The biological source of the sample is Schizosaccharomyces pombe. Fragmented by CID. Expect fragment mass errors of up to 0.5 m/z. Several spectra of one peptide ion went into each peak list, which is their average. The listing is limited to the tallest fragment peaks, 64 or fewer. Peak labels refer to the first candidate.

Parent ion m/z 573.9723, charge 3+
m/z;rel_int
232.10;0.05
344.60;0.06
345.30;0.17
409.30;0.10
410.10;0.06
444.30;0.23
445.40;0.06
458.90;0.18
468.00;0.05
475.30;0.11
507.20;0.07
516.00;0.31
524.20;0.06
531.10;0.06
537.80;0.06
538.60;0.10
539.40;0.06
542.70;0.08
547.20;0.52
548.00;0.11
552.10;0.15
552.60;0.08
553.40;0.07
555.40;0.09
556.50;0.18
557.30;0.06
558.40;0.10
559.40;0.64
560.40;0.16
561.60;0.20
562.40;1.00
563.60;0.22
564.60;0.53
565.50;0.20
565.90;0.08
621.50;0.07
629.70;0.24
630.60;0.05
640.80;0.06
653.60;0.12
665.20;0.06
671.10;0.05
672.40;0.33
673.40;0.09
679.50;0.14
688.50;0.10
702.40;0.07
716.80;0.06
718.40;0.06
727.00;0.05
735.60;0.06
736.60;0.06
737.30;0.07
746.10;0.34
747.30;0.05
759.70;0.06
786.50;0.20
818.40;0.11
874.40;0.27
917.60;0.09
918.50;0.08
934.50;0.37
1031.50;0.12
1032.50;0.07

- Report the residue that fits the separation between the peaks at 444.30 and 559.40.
  The peaks are 115.10 apart, matching aspartate (D) with residue mass 115.03.

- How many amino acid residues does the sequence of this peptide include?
  It has 15 residues.

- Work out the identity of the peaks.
  232.10 -> y2; 345.30 -> y3; 444.30 -> y4; 559.40 -> y5; 672.40 -> y6; 786.50 -> y7; 640.80 -> y11^2+; 746.10 -> y13^2+; 934.50 -> b8; 468.00 -> b8^2+; 818.40 -> b7-17; 409.30 -> b7-18^2+; 458.90 -> b8-18^2+; 1031.50 -> b9-17; 516.00 -> b9-18^2+; 679.50 -> b12-18^2+; 688.50 -> b12^2+ or y12-18^2+; 445.40 -> y4 13C; 560.40 -> y5 13C; 673.40 -> y6 13C; 1032.50 -> b9-17 13C

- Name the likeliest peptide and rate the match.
  #1 QTPLHEEVNLDVLGR, firm, 99%

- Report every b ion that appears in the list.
  b8.